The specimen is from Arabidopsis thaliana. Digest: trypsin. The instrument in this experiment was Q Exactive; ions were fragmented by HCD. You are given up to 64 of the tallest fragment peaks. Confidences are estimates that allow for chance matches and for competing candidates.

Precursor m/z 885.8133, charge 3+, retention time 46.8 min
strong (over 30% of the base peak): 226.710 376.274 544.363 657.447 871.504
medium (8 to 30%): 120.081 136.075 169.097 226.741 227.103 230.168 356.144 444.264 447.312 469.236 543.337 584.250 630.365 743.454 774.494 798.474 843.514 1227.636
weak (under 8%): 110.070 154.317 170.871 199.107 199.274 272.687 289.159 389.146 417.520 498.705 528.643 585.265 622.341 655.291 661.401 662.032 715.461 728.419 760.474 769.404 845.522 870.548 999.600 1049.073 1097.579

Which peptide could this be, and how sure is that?
(+229.16)-VDVSLQPEELDAMENVLPAK(+229.16)
Match confidence: 99%

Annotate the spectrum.
871.504 b6; 544.363 y3; 376.274 y1; 657.447 y4; 230.168 whole tag; 356.144 int PEE; 584.250 int PEELD; 743.454 b5; 227.103 int PE; 630.365 b4; 444.264 b2; 169.097 int PA; 543.337 b3; 843.514 a6; 447.312 y2; 870.548 y6; 715.461 a5; 655.291 int PEELDA; 999.600 y7; 272.687 y3(2+); 199.107 int PE-CO

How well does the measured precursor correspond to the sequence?
Using the theoretical m/z of 885.8154, one obtains an error of -2.3 ppm.

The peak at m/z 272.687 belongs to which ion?
Peak at m/z 272.687, assigned y3(2+): the last 3 residues (PAK), charge 2+.

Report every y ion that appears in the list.
y1, y2, y3, y4, y6 and y7.

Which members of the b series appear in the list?
b2, b3, b4, b5 and b6.